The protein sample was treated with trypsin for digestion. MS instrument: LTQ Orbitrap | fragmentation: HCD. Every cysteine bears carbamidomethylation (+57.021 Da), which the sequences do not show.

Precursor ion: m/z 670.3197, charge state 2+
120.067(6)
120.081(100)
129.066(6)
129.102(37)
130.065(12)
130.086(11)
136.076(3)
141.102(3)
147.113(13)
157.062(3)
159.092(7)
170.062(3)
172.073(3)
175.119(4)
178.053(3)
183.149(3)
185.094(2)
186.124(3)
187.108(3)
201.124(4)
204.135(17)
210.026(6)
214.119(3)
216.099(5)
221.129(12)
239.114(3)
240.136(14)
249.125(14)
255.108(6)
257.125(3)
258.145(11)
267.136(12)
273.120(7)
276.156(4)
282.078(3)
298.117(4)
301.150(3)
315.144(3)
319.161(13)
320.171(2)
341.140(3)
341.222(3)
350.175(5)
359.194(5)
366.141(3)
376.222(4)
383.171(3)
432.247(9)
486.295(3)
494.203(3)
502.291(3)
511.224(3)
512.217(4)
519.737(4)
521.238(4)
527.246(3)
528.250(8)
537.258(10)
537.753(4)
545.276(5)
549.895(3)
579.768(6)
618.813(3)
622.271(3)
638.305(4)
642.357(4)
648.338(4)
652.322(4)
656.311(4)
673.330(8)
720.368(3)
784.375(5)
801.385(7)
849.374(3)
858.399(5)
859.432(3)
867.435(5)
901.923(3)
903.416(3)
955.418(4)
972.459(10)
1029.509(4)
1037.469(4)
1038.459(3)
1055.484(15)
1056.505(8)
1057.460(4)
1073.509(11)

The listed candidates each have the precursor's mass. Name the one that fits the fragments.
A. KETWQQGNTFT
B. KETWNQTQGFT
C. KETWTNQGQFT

A, KETWQQGNTFT. Matched b and y fragment ions: 11 for A, 7 for B and 7 for C.

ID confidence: 99%
Assigned peaks:
120.067 y1
267.136 y2
258.145 b2
359.194 b3
545.276 b4
673.330 b5
801.385 b6
858.399 b7
972.459 b8
1073.509 b9
537.258 b9++
249.125 y2-H2O
350.175 y3-H2O
521.238 y5-H2O
240.136 b2-H2O
528.250 b4-NH3
656.311 b5-NH3
784.375 b6-NH3
955.418 b8-NH3
1055.484 b9-H2O
172.073 int. GN
216.099 int. NT
257.125 int. QQ
273.120 int. GNT
120.081 imm(F)
159.092 imm(W)